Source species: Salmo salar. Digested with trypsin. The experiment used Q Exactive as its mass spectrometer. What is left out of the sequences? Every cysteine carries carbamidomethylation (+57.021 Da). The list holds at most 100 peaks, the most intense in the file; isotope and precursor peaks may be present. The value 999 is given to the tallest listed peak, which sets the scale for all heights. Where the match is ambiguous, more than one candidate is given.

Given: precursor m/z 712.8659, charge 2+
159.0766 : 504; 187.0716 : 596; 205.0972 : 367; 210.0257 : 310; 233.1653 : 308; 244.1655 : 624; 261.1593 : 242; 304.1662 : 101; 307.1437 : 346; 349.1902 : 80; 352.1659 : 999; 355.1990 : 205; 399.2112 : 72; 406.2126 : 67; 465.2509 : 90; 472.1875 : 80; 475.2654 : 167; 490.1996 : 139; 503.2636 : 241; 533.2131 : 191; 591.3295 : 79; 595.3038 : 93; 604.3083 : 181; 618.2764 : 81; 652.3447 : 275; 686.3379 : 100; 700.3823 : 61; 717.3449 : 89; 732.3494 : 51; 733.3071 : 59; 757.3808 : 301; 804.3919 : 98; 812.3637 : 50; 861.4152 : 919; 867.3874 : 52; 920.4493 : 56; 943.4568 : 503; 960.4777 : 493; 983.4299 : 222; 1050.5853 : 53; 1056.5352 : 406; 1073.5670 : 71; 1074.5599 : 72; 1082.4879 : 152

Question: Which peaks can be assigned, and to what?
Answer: 244.17 y2, 503.26 y4, 804.39 y7, 861.42 y8, 960.48 y9, 1073.57 y10, 205.10 b2, 352.17 b3, 465.25 b4, 355.20 y3-NH3, 943.46 y9-NH3, 1056.54 y10-NH3, 233.17 int. FL-CO, 261.16 int. FL, 472.19 int. DMQP

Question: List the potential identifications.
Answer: GFFLVGSVDMQPK
Chance of being right: 99%

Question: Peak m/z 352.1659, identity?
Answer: Peak m/z 352.1659 -> b3: the first 3 residues (GFF), charge 1+.

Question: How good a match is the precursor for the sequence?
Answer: The calculated m/z equals 712.8658; accordingly, the error equals +0.2 ppm.